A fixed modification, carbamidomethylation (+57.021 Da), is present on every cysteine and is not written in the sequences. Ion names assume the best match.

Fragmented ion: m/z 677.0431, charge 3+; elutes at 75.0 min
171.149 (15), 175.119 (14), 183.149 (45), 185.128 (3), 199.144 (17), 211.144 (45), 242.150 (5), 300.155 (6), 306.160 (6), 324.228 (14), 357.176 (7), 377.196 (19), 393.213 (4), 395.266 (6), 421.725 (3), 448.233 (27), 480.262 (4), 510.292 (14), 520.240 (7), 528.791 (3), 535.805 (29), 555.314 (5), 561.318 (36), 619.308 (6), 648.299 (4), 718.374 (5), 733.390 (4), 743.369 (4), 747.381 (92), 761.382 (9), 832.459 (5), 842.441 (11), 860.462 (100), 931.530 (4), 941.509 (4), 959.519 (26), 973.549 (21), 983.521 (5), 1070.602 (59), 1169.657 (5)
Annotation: 171.149 a2 | 175.119 y1 | 183.149 int(PL-CO) | 185.128 int(LA) | 199.144 b2 | 211.144 int(PL) | 242.150 int(LQ) | 300.155 int(LAD) | 306.160 y2 | 324.228 int(PLL) | 357.176 int(LQD) | 377.196 y3 | 395.266 int(PLLA) | 448.233 y4 | 510.292 int(PLLAD) | 535.805 y10²⁺ | 555.314 b5 | 561.318 y5 | 747.381 y7 | 842.441 b8-H2O | 931.530 a9 | 941.509 b9-H2O | 959.519 b9 | 973.549 y9 | 1070.602 y10 | 1169.657 b11
Top candidate: VVLQDFTGVPLLADLAAMR (99%)
Modifications: none; Molecular formula: C92H153N23O26S; Precursor mass error: -0.2 ppm; Matched intensity: 77%; Backbone bonds with an ion: 11 of 18; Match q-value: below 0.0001; Species: Cupriavidus necator; Residues whose order the peaks leave open: L3-D5, F6-V9, A13-D14

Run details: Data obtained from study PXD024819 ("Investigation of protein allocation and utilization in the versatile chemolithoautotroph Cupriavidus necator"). This sample is of Cupriavidus necator H16 origin. Conditions of this sample: strain: H16 (DSM 428); genome: GCA_000009285.2; material: whole cells; setting: chemostat steady state; medium: minimal medium, ammonium limitation (fructose carbon source); dilution rate: 0.20 per hour. Proteins were proteolysed with trypsin. Fragmentation: HCD; instrument: Q Exactive HF.